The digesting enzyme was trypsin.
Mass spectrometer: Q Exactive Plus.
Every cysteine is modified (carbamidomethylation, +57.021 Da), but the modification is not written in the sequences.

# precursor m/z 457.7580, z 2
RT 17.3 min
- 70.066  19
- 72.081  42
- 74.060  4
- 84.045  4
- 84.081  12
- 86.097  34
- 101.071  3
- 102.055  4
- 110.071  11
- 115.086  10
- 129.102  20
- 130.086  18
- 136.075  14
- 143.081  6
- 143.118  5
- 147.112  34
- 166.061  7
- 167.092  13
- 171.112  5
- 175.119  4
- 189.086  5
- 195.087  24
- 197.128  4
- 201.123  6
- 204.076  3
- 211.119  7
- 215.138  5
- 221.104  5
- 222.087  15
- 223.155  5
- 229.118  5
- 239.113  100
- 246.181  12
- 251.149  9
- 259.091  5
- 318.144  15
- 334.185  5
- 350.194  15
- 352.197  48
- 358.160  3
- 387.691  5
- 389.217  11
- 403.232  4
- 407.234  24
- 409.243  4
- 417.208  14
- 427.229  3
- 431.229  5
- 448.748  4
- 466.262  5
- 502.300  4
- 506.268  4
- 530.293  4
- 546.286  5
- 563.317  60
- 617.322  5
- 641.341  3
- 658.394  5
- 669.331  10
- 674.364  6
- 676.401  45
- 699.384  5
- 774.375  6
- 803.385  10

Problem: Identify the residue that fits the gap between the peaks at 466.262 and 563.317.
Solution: The gap comes to 97.055. The residue that fits is proline (P), residue mass 97.053.

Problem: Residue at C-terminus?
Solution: It is lysine (K).

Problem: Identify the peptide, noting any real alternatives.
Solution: THLPGYVK
Match probability: 99%

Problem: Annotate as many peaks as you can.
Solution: [(239.113, "b2"), (563.317, "y5"), (352.197, "b3"), (676.401, "y6"), (72.081, "V immonium"), (86.097, "L/I immonium"), (147.112, "y1"), (407.234, "y7^2+"), (129.102, "y1-H2O"), (70.066, "P immonium"), (130.086, "y1-NH3"), (318.144, "internal PGY"), (136.075, "Y immonium"), (417.208, "internal PGYV"), (84.081, "K-NH3 immonium"), (246.181, "y2"), (110.071, "H immonium"), (669.331, "b6"), (251.149, "internal HL"), (211.119, "a2"), (431.229, "internal LPGY"), (546.286, "y5-NH3"), (334.185, "b3-H2O"), (223.155, "internal HL-CO"), (221.104, "b2-H2O"), (466.262, "y4"), (506.268, "b5"), (448.748, "precursor-H2O^2+"), (74.060, "a1"), (409.243, "y3"), (641.341, "a6")]

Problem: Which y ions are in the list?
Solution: y1, y2, y3, y4, y5, y6 and y7.

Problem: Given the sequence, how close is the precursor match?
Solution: Using the theoretical m/z of 457.7584, one obtains an error of -0.8 ppm.

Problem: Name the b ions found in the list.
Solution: b2, b3, b5 and b6.